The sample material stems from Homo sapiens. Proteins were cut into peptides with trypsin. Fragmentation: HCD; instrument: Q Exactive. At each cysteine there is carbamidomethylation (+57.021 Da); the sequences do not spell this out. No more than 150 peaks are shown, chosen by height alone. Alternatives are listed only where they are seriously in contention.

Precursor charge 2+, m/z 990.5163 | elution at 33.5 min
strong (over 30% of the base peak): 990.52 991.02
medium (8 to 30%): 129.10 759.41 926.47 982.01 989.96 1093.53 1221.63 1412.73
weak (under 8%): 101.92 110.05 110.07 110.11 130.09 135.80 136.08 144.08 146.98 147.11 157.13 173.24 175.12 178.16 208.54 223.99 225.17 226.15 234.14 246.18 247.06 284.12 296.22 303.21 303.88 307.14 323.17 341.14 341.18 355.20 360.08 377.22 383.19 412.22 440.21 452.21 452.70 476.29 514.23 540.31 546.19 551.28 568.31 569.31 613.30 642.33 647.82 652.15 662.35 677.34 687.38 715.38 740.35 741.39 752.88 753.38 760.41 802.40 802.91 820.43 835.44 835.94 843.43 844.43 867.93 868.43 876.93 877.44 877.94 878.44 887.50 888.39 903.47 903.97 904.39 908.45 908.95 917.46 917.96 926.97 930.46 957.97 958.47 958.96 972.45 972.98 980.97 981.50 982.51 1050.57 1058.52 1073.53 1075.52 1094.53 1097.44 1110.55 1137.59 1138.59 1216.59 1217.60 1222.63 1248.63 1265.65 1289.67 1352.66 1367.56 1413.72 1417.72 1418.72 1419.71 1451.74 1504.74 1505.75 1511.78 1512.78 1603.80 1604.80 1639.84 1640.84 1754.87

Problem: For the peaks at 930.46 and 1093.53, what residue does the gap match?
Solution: The two peaks differ by 163.07; this matches tyrosine (Y), residue mass 163.06.

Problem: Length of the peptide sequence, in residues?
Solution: The peptide is 17 residues long.

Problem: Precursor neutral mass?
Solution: Applying (m/z − 1.00728) × 2 yields 1979.018 Da.

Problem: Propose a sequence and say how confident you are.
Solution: KPDQVFQSYKPGEVMVK
Probability: 0.99

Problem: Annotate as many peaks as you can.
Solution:
- 129.10: y(1)-H2O
- 130.09: y(1)-NH3
- 136.08: immonium Y
- 147.11: y(1)
- 226.15: b(2)
- 246.18: y(2)
- 284.12: PGE internal
- 323.17: b(3)-H2O
- 341.14: PDQ internal
- 341.18: b(3)
- 377.22: y(3)
- 383.19: PGEV internal
- 412.22: KPGE internal
- 440.21: PDQV internal
- 452.21: b(4)-NH3
- 476.29: y(4)
- 514.23: PGEVM internal
- 540.31: a(5)
- 551.28: b(5)-NH3
- 568.31: b(5)
- 569.31: b(5) M+1
- 613.30: PGEVMV internal
- 662.35: y(6)
- 687.38: a(6)
- 715.38: b(6)
- 741.39: y(7)-H2O
- 752.88: b(13)(2+)
- 753.38: b(13)(2+) M+1
- 759.41: y(7)
- 760.41: y(7) M+1
- 802.40: b(14)(2+)
- 802.91: b(14)(2+) M+1
- 820.43: y(14)(2+)
- 843.43: b(7)
- 844.43: b(7) M+1
- 867.93: b(15)(2+)
- 868.43: b(15)(2+) M+1
- 877.94: y(15)(2+)
- 878.44: y(15)(2+) M+1
- 887.50: y(8)
- 908.45: b(16)-H2O(2+)
- 908.95: b(16)-NH3(2+)
- 917.46: b(16)(2+)
- 917.96: b(16)(2+) M+1
- 926.47: y(16)(2+)
- 926.97: y(16)(2+) M+1
- 930.46: b(8)
- 981.50: precursor-H2O(2+)
- 982.01: precursor-H2O(2+) M+1
- 982.51: precursor-H2O(2+) M+2
- 990.52: precursor(2+)
- 991.02: precursor(2+) M+1
- 1050.57: y(9)
- 1075.52: b(9)-H2O
- 1093.53: b(9)
- 1094.53: b(9) M+1
- 1137.59: y(10)
- 1138.59: y(10) M+1
- 1221.63: b(10)
- 1222.63: b(10) M+1
- 1248.63: y(11)-NH3
- 1265.65: y(11)
- 1412.73: y(12)
- 1413.72: y(12) M+1
- 1504.74: b(13)
- 1505.75: b(13) M+1
- 1511.78: y(13)
- 1512.78: y(13) M+1
- 1603.80: b(14)
- 1604.80: b(14) M+1
- 1639.84: y(14)
- 1640.84: y(14) M+1
- 1754.87: y(15)

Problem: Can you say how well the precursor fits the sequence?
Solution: Since the calculated m/z is 990.5166, the error works out to -0.3 ppm.